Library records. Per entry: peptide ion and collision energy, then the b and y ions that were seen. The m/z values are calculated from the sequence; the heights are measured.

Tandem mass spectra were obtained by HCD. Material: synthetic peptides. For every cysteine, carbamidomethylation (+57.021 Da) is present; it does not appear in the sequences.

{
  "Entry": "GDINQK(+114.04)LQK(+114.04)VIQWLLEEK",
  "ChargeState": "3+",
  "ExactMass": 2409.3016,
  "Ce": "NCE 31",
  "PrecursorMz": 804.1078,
  "Mz": [147.113, 173.056, 276.155, 286.140, 400.183, 405.198, 518.282, 528.241, 627.333, 631.366, 676.868, 700.401, 733.410, 764.430, 770.379, 797.439, 817.445, 820.972, 883.463, 890.479, 942.041, 945.504, 1003.563, 1006.070, 1011.522, 1058.588, 1063.092, 1157.656],
  "relInt": [25.00, 5.00, 31.01, 20.00, 12.00, 24.00, 49.00, 16.00, 28.00, 41.99, 12.00, 26.00, 10.00, 14.00, 18.01, 9.00, 81.98, 18.99, 22.00, 9.00, 24.00, 85.99, 9.00, 17.00, 23.00, 100.00, 23.00, 42.99],
  "assignment": ["y(1)", "b(2)", "y(2)", "b(3)", "b(4)", "y(3)", "y(4)", "b(5)", "b(9)^2+", "y(5)", "b(10)^2+", "y(10)^2+", "b(11)^2+", "y(11)^2+", "b(6)", "b(12)^2+", "y(6)", "y(12)^2+", "b(7)", "b(13)^2+", "y(13)^2+", "y(7)", "b(15)^2+", "y(14)^2+", "b(8)", "y(8)", "y(15)^2+", "y(9)"]
}

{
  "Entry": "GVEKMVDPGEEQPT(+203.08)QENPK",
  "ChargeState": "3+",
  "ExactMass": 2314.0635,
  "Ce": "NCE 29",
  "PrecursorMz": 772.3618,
  "Mz": [157.097, 244.166, 286.140, 358.208, 414.235, 487.251, 508.748, 521.747, 545.275, 586.269, 615.310, 644.344, 650.298, 759.371, 913.445, 979.438, 1016.490, 1042.487, 1171.530, 1299.589],
  "relInt": [4.00, 15.00, 4.00, 8.00, 8.00, 4.00, 2.00, 2.00, 18.01, 2.00, 4.00, 32.01, 2.00, 100.00, 5.00, 2.00, 10.00, 10.00, 7.00, 9.00],
  "assignment": ["b(2)", "y(2)", "b(3)", "y(3)", "b(4)", "y(4)", "y(7)^2+", "b(10)^2+", "b(5)", "b(11)^2+", "y(5)", "b(6)", "b(12)^2+", "b(7)", "b(9)", "b(16)^2+", "y(7)", "b(10)", "b(11)", "b(12)"]
}

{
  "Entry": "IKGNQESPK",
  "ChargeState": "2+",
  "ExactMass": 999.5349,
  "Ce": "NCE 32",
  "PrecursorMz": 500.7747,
  "Mz": [147.113, 242.186, 244.166, 331.198, 444.233, 460.240, 588.299, 757.384, 759.363, 887.458],
  "relInt": [10.00, 7.00, 21.00, 12.00, 60.99, 4.00, 3.00, 3.00, 100.00, 15.00],
  "assignment": ["y(1)", "b(2)", "y(2)", "y(3)", "y(8)^2+", "y(4)", "y(5)", "b(7)", "y(7)", "y(8)"]
}

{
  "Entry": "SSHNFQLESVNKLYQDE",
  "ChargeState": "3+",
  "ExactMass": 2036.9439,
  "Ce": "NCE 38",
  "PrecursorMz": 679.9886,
  "Mz": [148.060, 263.087, 287.124, 312.130, 351.154, 391.146, 407.696, 426.173, 554.209, 573.242, 686.336, 701.300, 795.388, 814.384, 909.431, 943.427, 1030.459, 1095.532, 1129.527, 1243.570],
  "relInt": [95.02, 64.99, 12.00, 37.99, 15.00, 12.00, 6.00, 73.00, 8.00, 66.99, 5.00, 100.00, 10.00, 38.99, 21.00, 18.99, 13.00, 11.00, 4.00, 8.00],
  "assignment": ["y(1)", "y(2)", "b(5)^2+", "b(3)", "b(6)^2+", "y(3)", "b(7)^2+", "b(4)", "y(4)", "b(5)", "b(12)^2+", "b(6)", "y(6)", "b(7)", "y(7)", "b(8)", "b(9)", "y(9)", "b(10)", "b(11)"]
}

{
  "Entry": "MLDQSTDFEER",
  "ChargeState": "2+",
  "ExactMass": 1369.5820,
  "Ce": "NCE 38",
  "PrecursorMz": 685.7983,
  "Mz": [175.119, 245.132, 304.162, 360.159, 433.204, 488.217, 580.273, 695.299, 796.347, 883.379, 1011.438, 1126.465, 1239.549],
  "relInt": [54.98, 45.00, 68.99, 24.00, 18.01, 3.00, 100.00, 28.00, 38.99, 74.02, 34.01, 68.02, 10.00],
  "assignment": ["y(1)", "b(2)", "y(2)", "b(3)", "y(3)", "b(4)", "y(4)", "y(5)", "y(6)", "y(7)", "y(8)", "y(9)", "y(10)"]
}

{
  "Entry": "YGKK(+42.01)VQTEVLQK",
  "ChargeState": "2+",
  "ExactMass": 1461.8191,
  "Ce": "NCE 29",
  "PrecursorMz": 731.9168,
  "Mz": [147.113, 221.092, 275.171, 349.187, 388.255, 487.324, 488.759, 519.293, 538.293, 557.827, 594.835, 616.366, 618.361, 621.874, 650.385, 658.864, 717.414, 746.420, 845.473, 847.467, 944.541, 976.510, 1075.578, 1114.647, 1188.662, 1242.742, 1299.763, 1316.721],
  "relInt": [25.00, 2.00, 41.99, 25.00, 49.00, 28.00, 18.01, 85.01, 24.00, 7.00, 6.00, 13.00, 62.99, 89.01, 62.99, 8.00, 39.99, 21.00, 68.99, 9.00, 100.00, 20.00, 37.01, 72.02, 38.99, 2.00, 4.00, 13.00],
  "assignment": ["y(1)", "b(2)", "y(2)", "b(3)", "y(3)", "y(4)", "b(8)^2+", "b(4)", "b(9)^2+", "y(9)^2+", "b(10)^2+", "y(5)", "b(5)", "y(10)^2+", "y(11)^2+", "b(11)^2+", "y(6)", "b(6)", "y(7)", "b(7)", "y(8)", "b(8)", "b(9)", "y(9)", "b(10)", "y(10)", "y(11)", "b(11)"]
}

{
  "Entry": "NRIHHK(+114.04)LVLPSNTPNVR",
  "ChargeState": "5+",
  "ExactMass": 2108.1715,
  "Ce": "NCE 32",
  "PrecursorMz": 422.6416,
  "Mz": [175.119, 243.145, 261.151, 271.151, 274.187, 293.669, 329.680, 371.553, 384.235, 388.230, 409.247, 441.598, 442.733, 450.749, 485.283, 507.291, 521.294, 542.306, 548.809, 556.825, 586.331, 605.351, 613.367, 658.353, 700.374, 705.410, 787.406, 900.491, 1013.575, 1112.644, 1225.728],
  "relInt": [21.00, 18.99, 4.00, 5.00, 10.00, 2.00, 8.00, 4.00, 5.00, 26.00, 3.00, 4.00, 4.00, 22.00, 100.00, 31.01, 31.01, 4.00, 2.00, 38.99, 7.00, 2.00, 27.00, 17.00, 4.00, 4.00, 11.00, 2.00, 1.00, 2.00, 1.00],
  "assignment": ["y(1)", "y(4)^2+", "b(4)^2+", "b(2)", "y(2)", "y(5)^2+", "b(5)^2+", "b(8)^3+", "b(3)", "y(3)", "b(9)^3+", "b(10)^3+", "y(8)^2+", "b(6)^2+", "y(4)", "b(7)^2+", "b(4)", "b(13)^3+", "y(10)^2+", "b(8)^2+", "y(5)", "y(11)^2+", "b(9)^2+", "b(5)", "y(6)", "b(11)^2+", "y(7)", "b(6)", "b(7)", "b(8)", "b(9)"]
}

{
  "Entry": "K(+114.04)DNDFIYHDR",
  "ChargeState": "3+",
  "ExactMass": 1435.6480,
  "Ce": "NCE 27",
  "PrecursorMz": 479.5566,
  "Mz": [175.119, 214.106, 290.146, 294.125, 295.638, 352.180, 358.172, 425.714, 427.205, 472.215, 483.227, 540.249, 574.262, 587.242, 590.268, 597.762, 631.775, 703.352, 734.310, 847.394, 850.421, 965.448, 1079.490, 1194.517],
  "relInt": [11.00, 10.00, 10.00, 1.00, 27.00, 7.00, 3.00, 15.00, 47.00, 2.00, 4.00, 15.00, 1.00, 20.00, 100.00, 25.00, 1.00, 18.99, 25.00, 7.00, 5.00, 2.00, 2.00, 2.00],
  "assignment": ["y(1)", "y(3)^2+", "y(2)", "b(4)^2+", "y(4)^2+", "y(5)^2+", "b(2)", "y(6)^2+", "y(3)", "b(3)", "y(7)^2+", "y(8)^2+", "b(8)^2+", "b(4)", "y(4)", "y(9)^2+", "b(9)^2+", "y(5)", "b(5)", "b(6)", "y(6)", "y(7)", "y(8)", "y(9)"]
}

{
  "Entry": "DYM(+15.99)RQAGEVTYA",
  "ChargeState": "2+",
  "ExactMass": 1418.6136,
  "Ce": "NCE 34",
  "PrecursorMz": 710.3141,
  "Mz": [253.118, 279.098, 354.166, 391.169, 419.679, 484.201, 582.234, 584.259, 710.293, 781.330, 838.351, 967.394, 1066.462, 1167.510],
  "relInt": [68.99, 5.00, 9.00, 10.00, 7.00, 17.00, 11.00, 9.00, 11.00, 20.00, 17.00, 100.00, 21.00, 21.00],
  "assignment": ["y(2)", "b(2)", "y(3)", "b(6)^2+", "b(7)^2+", "b(8)^2+", "b(4)", "b(10)^2+", "b(5)", "b(6)", "b(7)", "b(8)", "b(9)", "b(10)"]
}

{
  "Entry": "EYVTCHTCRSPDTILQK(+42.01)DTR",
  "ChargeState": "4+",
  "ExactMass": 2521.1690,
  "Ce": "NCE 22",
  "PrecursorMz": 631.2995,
  "Mz": [175.119, 276.167, 281.153, 293.113, 345.182, 391.194, 401.725, 536.557, 561.299, 611.947, 677.323, 689.358, 711.005, 711.335, 744.028, 802.442, 804.333, 860.875, 917.417, 981.446],
  "relInt": [2.00, 20.00, 9.00, 3.00, 20.00, 26.00, 60.99, 3.00, 68.02, 4.00, 12.00, 100.00, 60.99, 48.00, 52.98, 49.00, 34.01, 60.99, 12.00, 12.00],
  "assignment": ["y(1)", "y(2)", "y(4)^2+", "b(2)", "y(5)^2+", "y(3)", "y(6)^2+", "b(13)^3+", "y(4)", "b(15)^3+", "y(16)^3+", "y(5)", "y(17)^3+", "b(17)^3+", "y(18)^3+", "y(6)", "b(13)^2+", "b(14)^2+", "b(15)^2+", "b(16)^2+"]
}

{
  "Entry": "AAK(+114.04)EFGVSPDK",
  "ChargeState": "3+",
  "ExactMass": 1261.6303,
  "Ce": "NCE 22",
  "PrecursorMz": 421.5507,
  "Mz": [143.081, 147.113, 180.100, 193.113, 223.616, 257.635, 262.140, 273.150, 301.661, 331.169, 359.193, 359.680, 375.195, 385.219, 409.214, 446.225, 452.730, 514.262, 545.293, 560.785, 596.304, 602.314, 661.330, 718.352, 749.383, 817.420, 878.425],
  "relInt": [11.00, 4.00, 2.00, 2.00, 16.00, 3.00, 5.00, 6.00, 2.00, 5.00, 37.01, 4.00, 8.00, 6.00, 3.00, 100.00, 3.00, 12.00, 18.01, 27.00, 8.00, 52.00, 7.00, 25.00, 9.00, 5.00, 3.00],
  "assignment": ["b(2)", "y(1)", "y(3)^2+", "b(3)^2+", "y(4)^2+", "b(4)^2+", "y(2)", "y(5)^2+", "y(6)^2+", "b(5)^2+", "y(3)", "b(6)^2+", "y(7)^2+", "b(3)", "b(7)^2+", "y(4)", "b(8)^2+", "b(4)", "y(5)", "y(9)^2+", "y(10)^2+", "y(6)", "b(5)", "b(6)", "y(7)", "b(7)", "y(8)"]
}